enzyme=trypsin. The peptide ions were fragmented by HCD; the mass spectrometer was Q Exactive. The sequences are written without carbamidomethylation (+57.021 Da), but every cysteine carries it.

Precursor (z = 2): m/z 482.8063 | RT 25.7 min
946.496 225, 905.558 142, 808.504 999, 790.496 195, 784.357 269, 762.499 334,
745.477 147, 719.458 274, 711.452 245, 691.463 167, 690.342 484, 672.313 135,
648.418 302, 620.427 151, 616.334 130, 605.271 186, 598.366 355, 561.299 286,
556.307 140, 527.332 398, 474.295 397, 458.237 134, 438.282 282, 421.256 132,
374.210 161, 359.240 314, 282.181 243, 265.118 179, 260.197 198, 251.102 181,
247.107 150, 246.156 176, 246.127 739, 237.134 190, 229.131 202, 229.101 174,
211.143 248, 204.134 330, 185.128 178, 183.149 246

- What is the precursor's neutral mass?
  963.598 Da = 2 × (m/z − 1.00728).

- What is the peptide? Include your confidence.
  RPLAPLAAR, confident

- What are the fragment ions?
  y8 = 808.504, y5 = 527.332, precursor-NH3++ = 474.295, y6 = 598.366, a8 = 762.499, b6 = 648.418, b4 = 438.282, b7 = 719.458, y7 = 711.452, internal PLA = 282.181, y2-NH3 = 229.131, b8 = 790.496, b2-NH3 = 237.134, y2 = 246.156, a7 = 691.463, a6 = 620.427, b4-NH3 = 421.256

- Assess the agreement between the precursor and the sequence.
  The calculated m/z equals 482.8062; accordingly, the error equals +0.3 ppm.

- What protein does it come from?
  Fibronectin type-III domain-containing protein (LMXM_26_2380, E9AYL9), residues 3195 to 3203.

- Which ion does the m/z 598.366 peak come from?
  Assignment for m/z 598.366: y6, i.e. the last 6 residues (APLAAR), charge 1+.